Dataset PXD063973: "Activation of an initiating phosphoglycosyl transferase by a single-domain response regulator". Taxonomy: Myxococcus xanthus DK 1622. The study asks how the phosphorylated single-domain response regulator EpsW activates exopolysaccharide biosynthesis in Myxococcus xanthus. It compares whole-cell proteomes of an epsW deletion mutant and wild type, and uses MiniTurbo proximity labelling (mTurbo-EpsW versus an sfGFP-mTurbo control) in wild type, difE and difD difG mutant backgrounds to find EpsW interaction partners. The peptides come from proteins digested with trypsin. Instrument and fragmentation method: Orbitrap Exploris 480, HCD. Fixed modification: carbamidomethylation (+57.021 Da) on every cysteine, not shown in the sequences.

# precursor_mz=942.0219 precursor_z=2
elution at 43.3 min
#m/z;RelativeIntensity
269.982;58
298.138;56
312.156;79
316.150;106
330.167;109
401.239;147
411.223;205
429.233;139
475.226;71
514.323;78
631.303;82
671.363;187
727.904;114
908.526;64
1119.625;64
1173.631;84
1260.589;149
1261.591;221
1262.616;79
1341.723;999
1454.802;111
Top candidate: IESVLPAGQIVVELMER [0.90]
Modified residues: none; Formula: C83H143N21O26S; Calculated mass: 1882.0234 Da; Explained intensity: 73%; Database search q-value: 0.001; Protein match: Oxidoreductase, 2-nitropropane dioxygenase family (MXAN_0483, Q1DF20); Protein positions: 359-375; Protein's organism: Myxococcus xanthus; Observed mass: 1882.029 Da; Order not fixed by the main ion series: I1-S3, P6-A7, G8-R17
What each peak is: 298.14 ESV-H2O internal, 312.16 b3-H2O, 316.15 ESV internal, 330.17 b3, 401.24 a4, 411.22 b4-H2O, 429.23 b4, 671.36 y12++, 727.90 y13++, 1173.63 y10, 1341.72 y12, 1454.80 y13